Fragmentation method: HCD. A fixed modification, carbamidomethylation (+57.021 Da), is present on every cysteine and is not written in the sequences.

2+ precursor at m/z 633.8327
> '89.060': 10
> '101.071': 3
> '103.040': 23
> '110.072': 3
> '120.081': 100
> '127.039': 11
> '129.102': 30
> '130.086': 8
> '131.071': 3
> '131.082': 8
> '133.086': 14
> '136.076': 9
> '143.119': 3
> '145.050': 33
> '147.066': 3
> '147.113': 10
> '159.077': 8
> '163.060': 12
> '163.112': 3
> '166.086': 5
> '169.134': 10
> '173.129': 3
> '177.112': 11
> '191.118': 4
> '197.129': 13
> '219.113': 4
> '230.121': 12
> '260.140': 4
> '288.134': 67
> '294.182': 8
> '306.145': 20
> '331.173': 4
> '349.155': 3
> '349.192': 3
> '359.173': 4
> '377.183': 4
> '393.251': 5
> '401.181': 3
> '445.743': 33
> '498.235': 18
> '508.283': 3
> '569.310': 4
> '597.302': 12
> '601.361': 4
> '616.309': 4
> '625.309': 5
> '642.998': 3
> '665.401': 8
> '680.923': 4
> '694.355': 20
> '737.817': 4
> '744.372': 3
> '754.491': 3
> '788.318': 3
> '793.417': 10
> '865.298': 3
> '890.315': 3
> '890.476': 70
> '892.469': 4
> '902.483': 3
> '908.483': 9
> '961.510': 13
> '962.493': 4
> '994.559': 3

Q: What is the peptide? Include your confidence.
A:
- GTFAPVWDVFK [0.99]

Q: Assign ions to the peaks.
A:
- immonium F, 120.081
- y1-18, 129.102
- y1-17, 130.086
- a2, 131.082
- y1, 147.113
- b2, 159.077
- int(PV-28), 169.134
- int(FA-28), 191.118
- int(PV), 197.129
- int(FA), 219.113
- b3-18, 288.134
- y2, 294.182
- b3, 306.145
- b4-18, 359.173
- b4, 377.183
- y3, 393.251
- int(VWD), 401.181
- y7^2+, 445.743
- int(PVWD), 498.235
- y4, 508.283
- int(PVWDV), 597.302
- p-17^2+, 625.309
- y5, 694.355
- int(PVWDVF), 744.372
- y6, 793.417
- y7, 890.476
- y8, 961.510

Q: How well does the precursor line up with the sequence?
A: The theoretical value, m/z 633.8295, yields a relative error of +5.0 ppm.

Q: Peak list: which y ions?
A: y1, y2, y3, y4, y5, y6, y7 and y8.

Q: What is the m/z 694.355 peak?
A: Ion y5 is the peak at m/z 694.355: the last 5 residues (WDVFK), charge 1+.

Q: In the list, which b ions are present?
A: b2, b3 and b4.